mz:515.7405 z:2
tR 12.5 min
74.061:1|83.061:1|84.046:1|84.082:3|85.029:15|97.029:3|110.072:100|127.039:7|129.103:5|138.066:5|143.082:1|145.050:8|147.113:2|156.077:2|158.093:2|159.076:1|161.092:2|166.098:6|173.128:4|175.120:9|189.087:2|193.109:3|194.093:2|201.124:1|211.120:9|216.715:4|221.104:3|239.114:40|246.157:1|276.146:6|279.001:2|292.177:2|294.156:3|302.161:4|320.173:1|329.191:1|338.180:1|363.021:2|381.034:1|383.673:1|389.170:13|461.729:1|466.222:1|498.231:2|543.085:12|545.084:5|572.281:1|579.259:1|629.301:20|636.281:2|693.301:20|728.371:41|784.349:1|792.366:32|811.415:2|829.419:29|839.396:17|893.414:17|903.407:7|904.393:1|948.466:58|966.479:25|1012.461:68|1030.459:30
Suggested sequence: HTVGGGEM(+15.99)AR (99%)
PTMs: oxidation on M8; Precursor error: +0.3 ppm; Matched intensity: 49%; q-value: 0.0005; Source protein: Proline-rich protein 14 (PRR14, Q9BWN1); Protein's organism: Homo sapiens; Neutral mass: 1029.466 Da; Order not shown by the fragments: G6-M8
Peak identities:
74.061:1 = imm T|83.061:1 = none|84.046:1 = imm E-H2O|84.082:3 = none|85.029:15 = none|97.029:3 = none|110.072:100 = imm H|127.039:7 = none|129.103:5 = none|138.066:5 = none|143.082:1 = none|145.050:8 = none|147.113:2 = none|156.077:2 = none|158.093:2 = y1-NH3|159.076:1 = none|161.092:2 = none|166.098:6 = none|173.128:4 = none|175.120:9 = y1|189.087:2 = none|193.109:3 = none|194.093:2 = none|201.124:1 = none|211.120:9 = a2|216.715:4 = none|221.104:3 = b2-H2O|239.114:40 = b2|246.157:1 = y2|276.146:6 = none|279.001:2 = none|292.177:2 = none|294.156:3 = none|302.161:4 = none|320.173:1 = b3-H2O|329.191:1 = none|338.180:1 = b3|363.021:2 = none|381.034:1 = none|383.673:1 = none|389.170:13 = none|461.729:1 = none|466.222:1 = none|498.231:2 = none|543.085:12 = none|545.084:5 = none|572.281:1 = y6-CH4SO|579.259:1 = y5|629.301:20 = y7-CH4SO|636.281:2 = y6|693.301:20 = y7|728.371:41 = y8-CH4SO|784.349:1 = none|792.366:32 = y8|811.415:2 = none|829.419:29 = y9-CH4SO|839.396:17 = none|893.414:17 = y9|903.407:7 = none|904.393:1 = none|948.466:58 = none|966.479:25 = none|1012.461:68 = none|1030.459:30 = none

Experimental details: The analysed material came from Homo sapiens. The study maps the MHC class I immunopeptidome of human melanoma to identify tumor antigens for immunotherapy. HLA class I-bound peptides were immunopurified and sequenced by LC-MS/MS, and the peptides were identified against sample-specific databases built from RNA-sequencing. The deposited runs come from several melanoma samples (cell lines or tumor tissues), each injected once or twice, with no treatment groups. Experimental condition: extract: MHC class I immunoprecipitated peptides. The experiment did not involve protease digestion of the sample. Spectrometer: orbitrap.